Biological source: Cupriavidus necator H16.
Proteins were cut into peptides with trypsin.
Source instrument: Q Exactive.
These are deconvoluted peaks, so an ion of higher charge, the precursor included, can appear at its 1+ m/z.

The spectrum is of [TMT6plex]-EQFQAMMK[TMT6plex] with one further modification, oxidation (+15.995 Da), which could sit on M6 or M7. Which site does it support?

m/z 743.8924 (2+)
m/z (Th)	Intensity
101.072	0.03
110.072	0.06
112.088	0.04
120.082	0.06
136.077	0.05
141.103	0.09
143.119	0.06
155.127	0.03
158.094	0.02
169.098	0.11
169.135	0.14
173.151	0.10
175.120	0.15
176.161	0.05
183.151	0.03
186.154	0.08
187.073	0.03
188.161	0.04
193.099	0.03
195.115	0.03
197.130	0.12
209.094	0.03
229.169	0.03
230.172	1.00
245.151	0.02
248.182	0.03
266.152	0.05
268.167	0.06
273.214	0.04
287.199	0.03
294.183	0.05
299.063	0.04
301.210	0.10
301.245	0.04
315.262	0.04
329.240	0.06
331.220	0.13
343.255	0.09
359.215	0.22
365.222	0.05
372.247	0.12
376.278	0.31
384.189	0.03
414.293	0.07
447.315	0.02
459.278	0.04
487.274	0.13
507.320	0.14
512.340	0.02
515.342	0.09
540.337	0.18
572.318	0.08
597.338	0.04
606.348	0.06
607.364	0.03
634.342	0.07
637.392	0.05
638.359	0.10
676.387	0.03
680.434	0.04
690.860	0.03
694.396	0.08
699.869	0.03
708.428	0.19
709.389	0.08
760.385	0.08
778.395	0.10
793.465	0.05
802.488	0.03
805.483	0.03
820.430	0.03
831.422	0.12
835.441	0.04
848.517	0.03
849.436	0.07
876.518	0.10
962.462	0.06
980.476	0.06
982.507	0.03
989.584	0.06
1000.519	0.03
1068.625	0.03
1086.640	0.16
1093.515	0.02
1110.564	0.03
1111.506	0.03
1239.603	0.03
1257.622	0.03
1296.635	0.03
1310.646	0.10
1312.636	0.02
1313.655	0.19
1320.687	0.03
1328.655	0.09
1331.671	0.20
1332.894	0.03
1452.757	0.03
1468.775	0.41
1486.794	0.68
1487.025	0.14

The site is M6: [TMT6plex]-EQFQAM[Oxidation]MK[TMT6plex]. The assignment to M6 agrees with y2 at 507.320 and b6 at 980.476, while the assignment to M7 does not.

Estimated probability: 99%
Fragment matches: 101.072 [imm(Q)] | 120.082 [imm(F)] | 230.172 [cleaved tag] | 331.220 [a1] | 359.215 [b1] | 376.278 [y1] | 459.278 [a2] | 487.274 [b2] | 507.320 [y2] | 606.348 [a3] | 634.342 [b3] | 962.462 [b6-H2O] | 980.476 [b6] | 1000.519 [y6] | 1093.515 [b7-H2O] | 1486.794 [precursor]